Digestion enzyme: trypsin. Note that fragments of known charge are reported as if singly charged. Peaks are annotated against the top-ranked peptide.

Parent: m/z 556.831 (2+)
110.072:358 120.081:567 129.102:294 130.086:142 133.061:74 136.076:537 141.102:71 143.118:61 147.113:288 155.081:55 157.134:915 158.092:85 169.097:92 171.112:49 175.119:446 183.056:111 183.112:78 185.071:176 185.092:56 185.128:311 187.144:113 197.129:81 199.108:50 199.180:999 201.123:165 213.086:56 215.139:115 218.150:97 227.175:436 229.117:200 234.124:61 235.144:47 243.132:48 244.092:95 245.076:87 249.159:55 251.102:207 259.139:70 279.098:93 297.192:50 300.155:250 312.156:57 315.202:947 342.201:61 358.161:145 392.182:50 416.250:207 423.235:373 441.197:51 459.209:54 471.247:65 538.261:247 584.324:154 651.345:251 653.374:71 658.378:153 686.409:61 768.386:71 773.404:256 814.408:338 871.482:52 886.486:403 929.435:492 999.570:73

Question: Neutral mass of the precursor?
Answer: Take the m/z, subtract 1.00728, multiply what remains by 2, and you get 1111.647 Da.

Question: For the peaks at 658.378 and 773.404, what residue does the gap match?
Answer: The match is aspartate (D): gap 115.026, residue mass 115.027.

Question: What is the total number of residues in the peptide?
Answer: Residues: 10.

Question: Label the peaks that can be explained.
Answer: 147.113 = y1 | 218.150 = y2 | 315.202 = y3 | 416.250 = y4 | 658.378 = y6 | 773.404 = y7 | 886.486 = y8 | 999.570 = y9 | 227.175 = b2 | 584.324 = b5 | 129.102 = y1-H2O | 130.086 = y1-NH3 | 201.123 = y2-NH3 | 297.192 = y3-H2O | 199.180 = a2 | 342.201 = int(LLD) | 358.161 = int(LDE) | 459.209 = int(DELT) | 471.247 = int(LLDE)

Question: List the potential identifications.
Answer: LLLDELTPAK
Chance of being right: 0.99

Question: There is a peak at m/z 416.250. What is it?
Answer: Peak at m/z 416.250, assigned y4: the last 4 residues (TPAK), charge 1+.

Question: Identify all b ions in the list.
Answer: b2 and b5.